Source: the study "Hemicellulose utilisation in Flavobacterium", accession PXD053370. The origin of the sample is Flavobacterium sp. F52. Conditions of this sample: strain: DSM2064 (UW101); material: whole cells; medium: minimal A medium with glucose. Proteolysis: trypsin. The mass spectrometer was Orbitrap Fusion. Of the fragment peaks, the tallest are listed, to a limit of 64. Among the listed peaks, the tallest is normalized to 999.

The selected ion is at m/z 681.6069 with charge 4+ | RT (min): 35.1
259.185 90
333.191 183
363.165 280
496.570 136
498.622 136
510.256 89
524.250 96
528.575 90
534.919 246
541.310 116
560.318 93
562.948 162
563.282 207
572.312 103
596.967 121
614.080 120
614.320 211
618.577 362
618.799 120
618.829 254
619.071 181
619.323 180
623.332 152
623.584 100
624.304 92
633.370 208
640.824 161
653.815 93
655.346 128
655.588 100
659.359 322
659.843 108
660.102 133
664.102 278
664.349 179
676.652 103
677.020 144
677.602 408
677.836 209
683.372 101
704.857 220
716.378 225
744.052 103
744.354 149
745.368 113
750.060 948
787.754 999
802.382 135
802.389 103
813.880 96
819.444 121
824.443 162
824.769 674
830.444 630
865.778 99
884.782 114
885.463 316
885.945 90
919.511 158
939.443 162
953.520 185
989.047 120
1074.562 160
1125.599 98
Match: AYQLTGDHKTDLDAIKQHIEIWK (confidence 0.99)
Mods: none; Formula: C123H191N33O37; Calculated monoisotopic mass: 2722.4079 Da; Precursor error: -3.4 ppm; Share of listed intensity explained: 33%; Bond coverage: 10 of 22; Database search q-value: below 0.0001; Residues whose order the peaks leave open: A1-Y2, G6-H8, K9-D11, L12-D13, A14-I15, Q17-I21, W22-K23
Matched peaks:
259.185 90 none
333.191 183 y2+
363.165 280 b3+
496.570 136 none
498.622 136 y12+++
510.256 89 none
524.250 96 none
528.575 90 none
534.919 246 none
541.310 116 y8++
560.318 93 none
562.948 162 none
563.282 207 none
572.312 103 none
596.967 121 none
614.080 120 none
614.320 211 none
618.577 362 none
618.799 120 none
618.829 254 none
619.071 181 none
619.323 180 none
623.332 152 none
623.584 100 none
624.304 92 none
633.370 208 y10++
640.824 161 none
653.815 93 none
655.346 128 none
655.588 100 none
659.359 322 none
659.843 108 none
660.102 133 none
664.102 278 none
664.349 179 none
676.652 103 none
677.020 144 none
677.602 408 none
677.836 209 none
683.372 101 none
704.857 220 none
716.378 225 y18+++
744.052 103 none
744.354 149 none
745.368 113 none
750.060 948 y19+++
787.754 999 y20+++
802.382 135 none
802.389 103 none
813.880 96 none
819.444 121 none
824.443 162 none
824.769 674 none
830.444 630 y21+++
865.778 99 none
884.782 114 none
885.463 316 none
885.945 90 b16++
919.511 158 y15++
939.443 162 none
953.520 185 y7+
989.047 120 none
1074.562 160 none
1125.599 98 none